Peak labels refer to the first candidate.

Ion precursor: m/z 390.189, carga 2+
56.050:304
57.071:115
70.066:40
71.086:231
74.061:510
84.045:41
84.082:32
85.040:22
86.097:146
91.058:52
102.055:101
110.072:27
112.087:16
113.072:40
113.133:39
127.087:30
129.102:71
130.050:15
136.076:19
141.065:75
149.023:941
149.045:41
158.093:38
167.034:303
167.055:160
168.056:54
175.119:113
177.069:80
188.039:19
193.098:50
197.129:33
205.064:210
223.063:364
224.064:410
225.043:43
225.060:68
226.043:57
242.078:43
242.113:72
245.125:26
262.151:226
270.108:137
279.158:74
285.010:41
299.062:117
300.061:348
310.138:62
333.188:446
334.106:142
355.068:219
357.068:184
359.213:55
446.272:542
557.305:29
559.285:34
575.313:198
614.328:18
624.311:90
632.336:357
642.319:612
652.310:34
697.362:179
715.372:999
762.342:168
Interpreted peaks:
m/z 175.119: y1
m/z 262.151: y2
m/z 333.188: y3
m/z 446.272: y4
m/z 575.313: y5
m/z 632.336: y6
m/z 205.064: b2
m/z 334.106: b3
m/z 158.093: y1-NH3
m/z 245.125: y2-NH3
m/z 557.305: y5-H2O
m/z 279.158: y5-H2O++
m/z 614.328: y6-H2O
m/z 141.065: b2-CH4SO
m/z 270.108: b3-CH4SO
m/z 177.069: a2
m/z 84.045: immonium E-H2O
m/z 86.097: immonium L/I
m/z 102.055: immonium E
m/z 112.087: immonium R-NH3
Top hit: M[+15.9949]GELASR (confident)
Monoisotopic mass: 778.3643 Da
Cleavages seen: 6 of 6
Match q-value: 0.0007
Organism: Pseudomonas aeruginosa
Neutral mass: 778.363 Da
Order not shown by the fragments: none

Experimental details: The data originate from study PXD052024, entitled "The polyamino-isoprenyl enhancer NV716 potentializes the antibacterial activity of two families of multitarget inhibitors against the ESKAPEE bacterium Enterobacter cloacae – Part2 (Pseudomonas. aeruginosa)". The sample derives from Pseudomonas aeruginosa BWHPSA046. Conditions of this sample: strain: PAO1; material: total cell lysate; extract: streptavidin enrichment of desthiobiotin-clicked proteins. Cleaved with trypsin. Mass spectrometer: Q Exactive Plus. These are deconvoluted peaks, so an ion of higher charge, the precursor included, can appear at its 1+ m/z.